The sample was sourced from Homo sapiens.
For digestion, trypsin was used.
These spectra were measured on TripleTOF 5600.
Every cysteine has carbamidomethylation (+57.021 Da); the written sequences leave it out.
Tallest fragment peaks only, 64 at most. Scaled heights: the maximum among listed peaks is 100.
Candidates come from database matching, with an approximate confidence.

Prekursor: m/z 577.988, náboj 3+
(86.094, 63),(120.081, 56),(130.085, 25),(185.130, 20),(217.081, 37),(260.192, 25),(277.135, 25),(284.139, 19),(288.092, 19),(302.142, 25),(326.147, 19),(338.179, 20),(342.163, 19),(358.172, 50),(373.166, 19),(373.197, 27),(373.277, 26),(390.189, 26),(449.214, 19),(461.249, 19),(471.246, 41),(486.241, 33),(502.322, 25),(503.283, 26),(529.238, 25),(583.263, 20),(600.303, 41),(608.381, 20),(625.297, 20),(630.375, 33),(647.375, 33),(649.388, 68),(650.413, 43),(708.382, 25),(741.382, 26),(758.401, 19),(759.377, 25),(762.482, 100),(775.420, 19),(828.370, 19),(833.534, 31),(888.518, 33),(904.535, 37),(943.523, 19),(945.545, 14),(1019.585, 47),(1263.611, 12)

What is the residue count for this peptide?
Peptide length = 16 residues.

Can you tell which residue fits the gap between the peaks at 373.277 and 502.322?
Taking the difference yields 129.045, in agreement with glutamate (E), residue mass 129.043.

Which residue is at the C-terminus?
Lysine [K].

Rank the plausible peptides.
#1 TAEALNLDAALFELIK, near certain, 99%

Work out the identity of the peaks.
y6 762.482, y5 649.388, imm. L/I 86.094, imm. F 120.081, y9 1019.585, b6 600.303, y8 904.535, y3 373.277, int. LFEL 503.283, y1-NH3 130.085, y2 260.192, y4 502.322, b6-NH3 583.263, b4 373.166

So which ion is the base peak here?
Peak m/z 762.482 -> y6: the last 6 residues (LFELIK), charge 1+.

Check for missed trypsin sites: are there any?
There are none.

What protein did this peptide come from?
Serine/threonine-protein kinase SMG1 (SMG1, Q96Q15), residues 3316 to 3331.

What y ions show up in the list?
y2, y3, y4, y5, y6, y8 and y9.